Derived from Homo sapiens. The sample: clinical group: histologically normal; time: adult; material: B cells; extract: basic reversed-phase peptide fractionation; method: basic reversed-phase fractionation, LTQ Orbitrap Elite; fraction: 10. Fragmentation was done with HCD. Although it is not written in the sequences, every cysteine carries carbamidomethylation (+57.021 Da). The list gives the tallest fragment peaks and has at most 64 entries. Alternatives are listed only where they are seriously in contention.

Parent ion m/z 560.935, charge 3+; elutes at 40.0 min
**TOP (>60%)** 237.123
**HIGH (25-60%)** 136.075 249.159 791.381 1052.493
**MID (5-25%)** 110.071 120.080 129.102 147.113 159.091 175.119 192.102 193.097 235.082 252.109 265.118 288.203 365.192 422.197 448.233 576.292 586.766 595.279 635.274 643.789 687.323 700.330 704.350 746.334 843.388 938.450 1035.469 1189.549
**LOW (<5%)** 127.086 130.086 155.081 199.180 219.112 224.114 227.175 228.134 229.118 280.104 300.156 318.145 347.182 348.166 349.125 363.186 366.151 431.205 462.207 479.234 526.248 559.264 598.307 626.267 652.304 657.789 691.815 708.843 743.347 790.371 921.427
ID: TYINHNFSQQCLR
How sure: 99%
Intensity explained: 71%
Bond coverage: 12 of 12
From protein: Eukaryotic translation initiation factor 3 subunit D (EIF3D, O15371)
Location: 317-329
Organism: Homo sapiens
Stretches of unproven order: none
Annotation:
- y1, 175.119
- y2, 288.203
- y3, 448.233
- y4, 576.292
- y5, 704.350
- y6, 791.381
- y7, 938.450
- y8, 1052.493
- y9, 1189.549
- y9++, 595.279
- y10++, 652.304
- y11++, 708.843
- y12++, 790.371
- b2, 265.118
- b6, 743.347
- y3-NH3, 431.205
- y4-NH3, 559.264
- y5-NH3, 687.323
- y7-NH3, 921.427
- y8-NH3, 1035.469
- y9-NH3++, 586.766
- y10-NH3++, 643.789
- y11-NH3++, 700.330
- a2, 237.123
- int(NH-CO), 224.114
- int(IN), 228.134
- int(NH), 252.109
- int(INH), 365.192
- int(NHN), 366.151
- int(INHN), 479.234
- imm(H), 110.071
- imm(F), 120.080
- imm(Y), 136.075